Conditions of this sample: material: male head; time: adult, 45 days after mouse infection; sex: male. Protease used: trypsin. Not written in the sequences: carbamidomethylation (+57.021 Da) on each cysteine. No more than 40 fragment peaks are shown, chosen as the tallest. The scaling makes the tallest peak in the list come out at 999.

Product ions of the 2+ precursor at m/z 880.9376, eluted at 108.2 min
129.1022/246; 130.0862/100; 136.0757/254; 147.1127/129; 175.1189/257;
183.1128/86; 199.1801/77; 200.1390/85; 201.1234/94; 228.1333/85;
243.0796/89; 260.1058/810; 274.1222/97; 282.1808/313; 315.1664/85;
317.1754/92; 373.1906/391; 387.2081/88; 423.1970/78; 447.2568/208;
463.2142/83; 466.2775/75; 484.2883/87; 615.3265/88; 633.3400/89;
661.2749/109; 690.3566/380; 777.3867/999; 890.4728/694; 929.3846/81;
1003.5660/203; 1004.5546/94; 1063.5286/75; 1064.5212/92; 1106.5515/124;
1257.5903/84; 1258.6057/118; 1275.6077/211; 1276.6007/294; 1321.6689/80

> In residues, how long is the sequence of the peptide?
15 residues in total.

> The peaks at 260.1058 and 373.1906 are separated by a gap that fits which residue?
Gap: 113.0848 | Match: leucine or isoleucine (L/I) | Residue mass: 113.0841

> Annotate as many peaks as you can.
y1 (147.1127) | y4 (484.2883) | y5 (615.3265) | y9 (1063.5286) | y11 (1275.6077) | b2 (260.1058) | b3 (373.1906) | y1-H2O (129.1022) | y1-NH3 (130.0862) | y4-H2O (466.2775) | y11-H2O (1257.5903) | int CLL (387.2081) | imm. Y (136.0757) | y11 isotope (1276.6007)

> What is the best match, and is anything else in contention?
1) VCLLPDYGVEMHTVK 0.99

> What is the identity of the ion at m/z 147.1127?
Peak m/z 147.1127 -> y1: the last residue (K), charge 1+.

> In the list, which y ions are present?
y1, y4, y5, y9 and y11.

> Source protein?
Putative 4.1 G protein (A0A3Q0KDW0), residues 226 to 240.